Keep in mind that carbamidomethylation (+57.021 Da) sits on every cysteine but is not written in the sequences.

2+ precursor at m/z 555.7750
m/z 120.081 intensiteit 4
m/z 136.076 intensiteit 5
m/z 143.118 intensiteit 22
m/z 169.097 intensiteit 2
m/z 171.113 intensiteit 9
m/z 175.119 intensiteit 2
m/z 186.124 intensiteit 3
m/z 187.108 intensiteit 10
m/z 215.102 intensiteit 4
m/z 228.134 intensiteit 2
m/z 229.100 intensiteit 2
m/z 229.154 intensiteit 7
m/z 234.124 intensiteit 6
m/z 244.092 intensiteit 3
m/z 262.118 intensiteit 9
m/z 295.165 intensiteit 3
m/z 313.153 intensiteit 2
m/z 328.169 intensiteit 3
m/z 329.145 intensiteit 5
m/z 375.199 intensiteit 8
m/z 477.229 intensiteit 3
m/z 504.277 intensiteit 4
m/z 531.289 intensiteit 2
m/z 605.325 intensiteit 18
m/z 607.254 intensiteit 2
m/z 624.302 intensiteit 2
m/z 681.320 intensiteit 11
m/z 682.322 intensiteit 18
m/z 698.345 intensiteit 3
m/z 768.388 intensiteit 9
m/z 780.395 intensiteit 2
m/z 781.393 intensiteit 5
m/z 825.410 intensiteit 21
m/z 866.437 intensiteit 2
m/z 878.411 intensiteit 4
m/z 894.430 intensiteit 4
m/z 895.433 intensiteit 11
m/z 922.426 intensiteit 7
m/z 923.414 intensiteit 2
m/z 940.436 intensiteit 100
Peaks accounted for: 175.119 y1 +R, 504.277 y4 +ETV, 605.325 y5 +T, 768.388 y6 +Y, 825.410 y7 +G, 940.436 y8 +D, 171.113 b2 +AV, 922.426 y8-H2O, 923.414 y8-NH3, 143.118 a2, 187.108 internal VD-CO, 215.102 internal VD, 136.076 immonium Y
Ranking:
1. AVDGYTETVR (prob. 99%)
Mods: none; Elemental formula: C47H75N13O18; Explained intensity: 62%; Bond coverage: 6 of 9; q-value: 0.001

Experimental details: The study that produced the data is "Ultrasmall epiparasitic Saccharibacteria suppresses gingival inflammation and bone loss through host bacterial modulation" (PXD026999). Sample species: Schaalia odontolytica. Recorded for this sample: material: cell wall; medium: brain heart infusion (BHI) broth; time: 24 h growth; extract: mutanolysin-released cell wall proteins. Protease: trypsin. Spectra from Orbitrap Fusion.